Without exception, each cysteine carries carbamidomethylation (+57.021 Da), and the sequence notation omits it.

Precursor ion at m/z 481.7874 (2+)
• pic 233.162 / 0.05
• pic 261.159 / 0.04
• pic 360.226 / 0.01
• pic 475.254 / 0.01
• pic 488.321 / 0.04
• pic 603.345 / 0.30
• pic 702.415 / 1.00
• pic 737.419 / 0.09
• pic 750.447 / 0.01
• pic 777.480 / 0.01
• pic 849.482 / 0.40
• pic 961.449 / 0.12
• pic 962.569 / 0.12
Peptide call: LFVDK[Lactyl]IR (fairly high)
Chemical formula: C45H75N11O12
Error: +0.6 ppm
Bonds covered: 4 of 6
Precursor neutral mass: 961.560 Da
Order not fixed by the main ion series: K5-R7
Marked peaks:
233.162	a2
261.159	b2
360.226	b3
475.254	b4
488.321	y3
603.345	y4
702.415	y5
849.482	y6
962.569	parent

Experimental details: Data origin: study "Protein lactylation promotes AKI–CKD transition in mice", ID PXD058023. Derived from Mus musculus. Experimental condition: material: kidney. Protease: trypsin. The data come from timsTOF Pro. The software merged each recognised isotope cluster into one peak at charge 1.